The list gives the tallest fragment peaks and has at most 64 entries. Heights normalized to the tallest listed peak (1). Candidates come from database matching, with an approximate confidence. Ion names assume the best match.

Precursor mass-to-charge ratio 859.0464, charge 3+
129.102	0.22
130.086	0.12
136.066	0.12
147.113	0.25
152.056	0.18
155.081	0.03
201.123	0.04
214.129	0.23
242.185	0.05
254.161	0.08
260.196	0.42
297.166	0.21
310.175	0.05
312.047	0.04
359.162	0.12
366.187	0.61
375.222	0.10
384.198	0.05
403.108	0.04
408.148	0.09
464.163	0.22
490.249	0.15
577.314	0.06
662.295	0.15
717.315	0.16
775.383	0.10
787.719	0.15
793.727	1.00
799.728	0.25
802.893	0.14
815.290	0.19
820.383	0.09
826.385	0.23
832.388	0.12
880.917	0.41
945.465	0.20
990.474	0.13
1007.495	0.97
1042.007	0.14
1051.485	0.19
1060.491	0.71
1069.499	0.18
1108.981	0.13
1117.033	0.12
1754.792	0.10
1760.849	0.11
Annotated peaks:
y(1)-H2O	129.10
y(1)-NH3	130.09
y(1)	147.11
b(2)	214.13
y(2)-H2O	242.19
internal-PR	254.16
y(2)	260.20
b(3)-H3PO4	297.17
b(6)-H3PO4^2	359.16
y(3)	375.22
internal-GDDD	403.11
b(6)^2	408.15
b(4)-H3PO4	464.16
y(4)	490.25
y(6)	662.30
b(6)-H3PO4	717.32
y(7)	775.38
b(6)	815.29
parent-H3PO4^3	826.39
y(16)^2	832.39
y(17)^2	880.92
y(9)	990.47
y(19)^2	1007.50
y(20)-H3PO4^2	1042.01
y(17)	1760.85
Interpretation: RGT(ph)S(ph)PRPPEGGLGYSQLGDDDLK (0.99)
Mods: phosphorylation on T3 and phosphorylation on S4
Molecular formula: C102H165N31O43P2
Monoisotopic mass: 2574.1153 Da
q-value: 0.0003
Precursor neutral mass: 2574.117 Da
Order taken from the database: R1-G2, T3-S4, P5-R6, P8-Y14, S15-Q16, G18-D19

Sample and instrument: Organism: Homo sapiens. The sample: material: cancer cell line. Digestion enzyme: trypsin. MS/MS acquired on Q Exactive Plus.